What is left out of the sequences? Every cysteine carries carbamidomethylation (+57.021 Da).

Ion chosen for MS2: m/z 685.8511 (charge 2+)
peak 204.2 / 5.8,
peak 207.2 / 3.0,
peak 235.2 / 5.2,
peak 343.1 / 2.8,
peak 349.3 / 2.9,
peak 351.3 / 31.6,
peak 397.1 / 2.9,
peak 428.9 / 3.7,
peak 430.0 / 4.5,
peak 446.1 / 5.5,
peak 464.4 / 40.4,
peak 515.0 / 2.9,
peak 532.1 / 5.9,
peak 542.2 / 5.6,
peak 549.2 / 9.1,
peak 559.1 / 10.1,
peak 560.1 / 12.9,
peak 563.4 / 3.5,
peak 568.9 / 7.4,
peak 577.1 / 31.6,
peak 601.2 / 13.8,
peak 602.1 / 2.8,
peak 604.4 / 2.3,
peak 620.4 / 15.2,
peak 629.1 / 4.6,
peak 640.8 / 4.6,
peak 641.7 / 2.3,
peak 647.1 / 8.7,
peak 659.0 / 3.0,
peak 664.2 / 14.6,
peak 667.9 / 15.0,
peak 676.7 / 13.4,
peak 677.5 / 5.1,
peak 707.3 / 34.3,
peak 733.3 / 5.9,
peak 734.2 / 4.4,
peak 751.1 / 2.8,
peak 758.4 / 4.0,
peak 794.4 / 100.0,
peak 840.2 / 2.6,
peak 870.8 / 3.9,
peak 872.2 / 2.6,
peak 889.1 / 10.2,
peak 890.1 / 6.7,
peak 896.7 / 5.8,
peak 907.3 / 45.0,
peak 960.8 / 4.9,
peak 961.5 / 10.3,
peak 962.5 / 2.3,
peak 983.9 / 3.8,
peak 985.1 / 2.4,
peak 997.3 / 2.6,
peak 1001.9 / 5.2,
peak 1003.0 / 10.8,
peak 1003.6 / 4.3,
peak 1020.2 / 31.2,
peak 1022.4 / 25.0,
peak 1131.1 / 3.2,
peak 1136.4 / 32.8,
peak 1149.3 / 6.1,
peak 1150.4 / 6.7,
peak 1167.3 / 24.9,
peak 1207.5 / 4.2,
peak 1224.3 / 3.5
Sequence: YANDLSSGVIFGK (0.99)
PTMs: none; Molecular formula: C62H95N15O20; Calculated monoisotopic mass: 1369.6878 Da; Mass error: -0.1 ppm; Cleavages seen: 11 of 12; Precursor neutral mass: 1369.688 Da; Order taken from the database: D4-L5
Interpreted peaks: y2 = 204.2, a2 = 207.2, b2 = 235.2, b3 = 349.3, y3 = 351.3, y4 = 464.4, a5 = 549.2, b5-H2O = 559.1, b5-NH3 or y11-H2O^2 = 560.1, y5 = 563.4, y11^2 = 568.9, b5 = 577.1, y12^2 = 604.4, y6 = 620.4, b6-NH3 = 647.1, b6 = 664.2, precursor-H2O^2 = 676.7, y7 = 707.3, b7-H2O = 733.3, b7 = 751.1, y8 = 794.4, b9-H2O = 889.1, b9-H2O+i = 890.1, y9 or b9 = 907.3, b10 = 1020.2, y10 = 1022.4, y11 = 1136.4, b11-NH3 = 1150.4, b11 = 1167.3, b12 = 1224.3

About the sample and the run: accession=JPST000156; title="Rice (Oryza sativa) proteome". The sample was taken from Oryza sativa. Recorded for this sample: material: undifferentiated cultured cells; extract: tryptic digest; fraction: SCX fraction 2. The proteins underwent trypsin digestion. For these measurements the instrument was LTQ Orbitrap. Fragment tolerance: 0.5 m/z.